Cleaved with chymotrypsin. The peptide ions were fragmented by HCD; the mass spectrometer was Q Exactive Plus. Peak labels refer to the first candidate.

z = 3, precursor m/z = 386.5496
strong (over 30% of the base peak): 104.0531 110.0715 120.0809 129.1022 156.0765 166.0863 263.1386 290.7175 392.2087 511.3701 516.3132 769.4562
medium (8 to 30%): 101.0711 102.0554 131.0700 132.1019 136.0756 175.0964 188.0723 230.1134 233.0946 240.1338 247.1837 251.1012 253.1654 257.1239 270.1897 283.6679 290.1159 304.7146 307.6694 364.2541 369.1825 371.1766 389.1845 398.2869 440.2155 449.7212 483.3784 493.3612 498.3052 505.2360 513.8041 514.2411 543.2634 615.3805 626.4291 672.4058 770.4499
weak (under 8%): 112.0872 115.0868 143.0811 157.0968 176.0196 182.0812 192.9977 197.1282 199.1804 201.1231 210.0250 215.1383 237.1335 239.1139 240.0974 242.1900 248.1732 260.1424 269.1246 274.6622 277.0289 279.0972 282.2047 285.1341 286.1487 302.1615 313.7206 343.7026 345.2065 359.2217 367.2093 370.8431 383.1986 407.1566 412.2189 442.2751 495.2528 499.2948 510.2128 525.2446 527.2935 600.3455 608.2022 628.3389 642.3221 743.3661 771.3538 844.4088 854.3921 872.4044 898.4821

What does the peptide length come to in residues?
Its length is 10 residues.

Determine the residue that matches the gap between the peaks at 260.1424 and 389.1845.
That is a gap of 129.0421, so it matches glutamate (E) (residue mass 129.0426).

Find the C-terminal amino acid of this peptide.
L/I = leucine or isoleucine.

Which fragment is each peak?
- Imm-E, 102.0554
- Imm-M, 104.0531
- Imm-R-NH3, 112.0872
- y1, 132.1019
- b2, 260.1424
- b3-H2O, 371.1766
- b3, 389.1845
- internal-KEPG, 412.2189
- y4-H2O, 498.3052
- y9²⁺, 513.8041
- y4, 516.3132
- b5-H2O, 525.2446
- b5, 543.2634
- y5, 615.3805
- b6, 642.3221
- y6, 672.4058
- y7, 769.4562

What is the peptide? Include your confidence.
MKEPGVERVL
P(correct): 99%

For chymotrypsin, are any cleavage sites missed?
No.

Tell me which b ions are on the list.
b2, b3, b5 and b6.

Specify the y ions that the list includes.
y1, y4, y5, y6, y7 and y9.

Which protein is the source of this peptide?
Very long-chain specific acyl-CoA dehydrogenase, mitochondrial (ACADVL, P49748), residues 443 to 452.